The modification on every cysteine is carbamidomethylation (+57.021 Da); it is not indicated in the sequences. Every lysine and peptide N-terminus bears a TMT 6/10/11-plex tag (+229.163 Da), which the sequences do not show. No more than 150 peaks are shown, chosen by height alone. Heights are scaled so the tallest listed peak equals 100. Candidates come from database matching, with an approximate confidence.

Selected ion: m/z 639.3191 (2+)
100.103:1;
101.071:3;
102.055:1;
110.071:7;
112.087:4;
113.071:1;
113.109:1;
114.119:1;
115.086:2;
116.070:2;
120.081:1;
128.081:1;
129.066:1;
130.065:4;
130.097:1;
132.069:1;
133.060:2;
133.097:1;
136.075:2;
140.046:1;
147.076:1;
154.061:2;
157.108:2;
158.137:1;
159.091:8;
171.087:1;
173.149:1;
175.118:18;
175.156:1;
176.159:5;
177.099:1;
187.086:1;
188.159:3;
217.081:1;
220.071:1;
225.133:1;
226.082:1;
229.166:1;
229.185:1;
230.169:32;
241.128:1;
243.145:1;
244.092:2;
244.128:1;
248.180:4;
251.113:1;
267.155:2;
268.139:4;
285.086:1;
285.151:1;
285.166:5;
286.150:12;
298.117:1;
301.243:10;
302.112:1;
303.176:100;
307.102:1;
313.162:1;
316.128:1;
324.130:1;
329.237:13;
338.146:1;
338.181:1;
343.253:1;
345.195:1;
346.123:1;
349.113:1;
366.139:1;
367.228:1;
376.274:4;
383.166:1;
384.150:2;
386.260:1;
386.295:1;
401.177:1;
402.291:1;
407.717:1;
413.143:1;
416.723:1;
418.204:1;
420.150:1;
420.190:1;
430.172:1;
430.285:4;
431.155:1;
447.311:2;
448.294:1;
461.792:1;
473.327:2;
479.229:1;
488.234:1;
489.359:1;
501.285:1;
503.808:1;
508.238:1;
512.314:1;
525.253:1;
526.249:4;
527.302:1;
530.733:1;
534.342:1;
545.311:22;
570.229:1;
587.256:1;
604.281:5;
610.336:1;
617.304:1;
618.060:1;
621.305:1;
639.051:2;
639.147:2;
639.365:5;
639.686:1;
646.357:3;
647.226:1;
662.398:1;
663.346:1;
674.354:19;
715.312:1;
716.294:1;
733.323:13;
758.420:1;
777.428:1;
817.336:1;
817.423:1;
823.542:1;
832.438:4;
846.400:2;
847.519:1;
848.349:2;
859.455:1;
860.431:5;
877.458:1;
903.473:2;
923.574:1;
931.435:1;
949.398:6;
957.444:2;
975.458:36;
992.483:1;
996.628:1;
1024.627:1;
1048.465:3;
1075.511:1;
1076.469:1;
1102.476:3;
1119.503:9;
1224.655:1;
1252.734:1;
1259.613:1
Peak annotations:
y1: 175.118
y2: 303.176
y3: 418.204
y4: 604.281
y5: 733.323
y6: 848.349
y7: 949.398
b1: 329.237
b2: 430.285
b3: 545.311
b4: 674.354
b5: 860.431
b6: 975.458
y1-18: 157.108
y2-18: 285.166
y2-17: 286.150
y3-17: 401.177
y4-17: 587.256
y5-18: 715.312
y5-17: 716.294
b3-18: 527.302
b6-18: 957.444
a1: 301.243
a2: 402.291
a4: 646.357
a5: 832.438
int. TD: 217.081
int. DQ: 244.092
int. EW-18: 298.117
int. WD: 302.112
int. EW: 316.128
int. TDE: 346.123
int. DEW-18: 413.143
int. WDQ: 430.172
int. DEW: 431.155
immonium Q: 101.071
immonium E: 102.055
immonium R-17: 112.087
immonium W: 159.091
tag ion: 230.169
Peptide: VTDEWDQR 99%
Formula: C52[13C]4H85N14[15N]O19
Calculated monoisotopic mass: 1276.6251 Da
Share of listed intensity explained: 72%
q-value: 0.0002
From protein: AAA+ ATPase domain-containing protein (NEMVEDRAFT_v1g175144, A7SWW2)
Location: 3491-3498
Observed mass: 1276.624 Da

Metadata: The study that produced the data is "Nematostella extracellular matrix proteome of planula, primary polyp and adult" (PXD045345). Origin (species): Nematostella vectensis. Mesoglea decellularized with N-lauryl-sarcosinate and water washes; proteins solubilized in 1 M DTT at 90 °C, TCA precipitated, SP3 trypsin digestion, TMT10plex labelling pooled as TMT9plex, offline high pH RP fractionation, LC-MS/MS on Q Exactive. Recorded for this sample: material: decellularized mesoglea (extracellular matrix). Protease for the digest: trypsin. Instrument used: Q Exactive.